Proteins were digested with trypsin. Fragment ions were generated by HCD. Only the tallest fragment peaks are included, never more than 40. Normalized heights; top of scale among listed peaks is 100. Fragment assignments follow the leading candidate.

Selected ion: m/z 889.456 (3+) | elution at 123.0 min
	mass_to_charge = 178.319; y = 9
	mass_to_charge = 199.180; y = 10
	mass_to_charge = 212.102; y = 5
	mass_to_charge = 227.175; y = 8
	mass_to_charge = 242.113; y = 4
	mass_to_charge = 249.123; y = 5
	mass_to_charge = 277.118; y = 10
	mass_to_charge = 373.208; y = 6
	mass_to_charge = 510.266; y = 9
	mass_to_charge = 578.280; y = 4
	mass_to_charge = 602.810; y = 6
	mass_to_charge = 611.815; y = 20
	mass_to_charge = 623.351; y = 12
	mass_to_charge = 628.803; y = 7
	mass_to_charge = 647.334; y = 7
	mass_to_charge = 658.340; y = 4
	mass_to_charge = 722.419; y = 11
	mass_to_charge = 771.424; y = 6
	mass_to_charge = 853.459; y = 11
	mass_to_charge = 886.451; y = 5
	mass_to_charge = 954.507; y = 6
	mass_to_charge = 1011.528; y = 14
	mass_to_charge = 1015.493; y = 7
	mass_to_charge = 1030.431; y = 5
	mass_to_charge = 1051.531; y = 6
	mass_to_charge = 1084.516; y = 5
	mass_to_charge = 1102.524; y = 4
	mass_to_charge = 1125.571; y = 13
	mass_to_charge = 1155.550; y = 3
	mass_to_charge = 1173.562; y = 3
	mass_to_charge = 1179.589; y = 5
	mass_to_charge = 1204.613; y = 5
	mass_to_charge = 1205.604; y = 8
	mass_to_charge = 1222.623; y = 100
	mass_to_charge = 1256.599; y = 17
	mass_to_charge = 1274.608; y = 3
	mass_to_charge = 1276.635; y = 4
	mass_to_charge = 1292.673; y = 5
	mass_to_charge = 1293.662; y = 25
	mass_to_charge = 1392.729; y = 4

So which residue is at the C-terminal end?
Arginine (R)

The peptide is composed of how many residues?
Residues: 25.

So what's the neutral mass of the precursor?
2665.346 Da, the result of (m/z minus 1.00728) times 3.

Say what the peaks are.
510.266 [y4], 623.351 [y5 +I], 722.419 [y6 +V], 853.459 [y7 +M], 954.507 [y8 +T], 1011.528 [y9 +G], 1125.571 [y10 +N], 1222.623 [y11 +P], 611.815 [y11(2+)], 1293.662 [y12 +A], 647.334 [y12(2+)], 1392.729 [y13 +V], 227.175 [b2 +IL], 658.340 [b6], 771.424 [b7 +L], 886.451 [b8 +D], 1015.493 [b9 +E], 1102.524 [b10 +S], 1173.562 [b11 +A], 1274.608 [b12 +T], 1204.613 [y11-H2O], 1205.604 [y11-NH3], 602.810 [y11-H2O(2+)], 1276.635 [y12-NH3], 1084.516 [b10-H2O], 1155.550 [b11-H2O], 1256.599 [b12-H2O], 199.180 [a2], 212.102 [PN internal]

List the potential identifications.
ILTDTNLDESATVAPNGTMVIYATR (good)

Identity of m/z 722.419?
The peak at m/z 722.419 is the ion y6, which here means the last 6 residues (VIYATR), charge 1+.

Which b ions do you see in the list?
b2, b6, b7, b8, b9, b10, b11 and b12.

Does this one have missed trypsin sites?
The peptide contains none.

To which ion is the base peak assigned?
At m/z 1222.623: y11, corresponding to the last 11 residues (PNGTMVIYATR), charge 1+.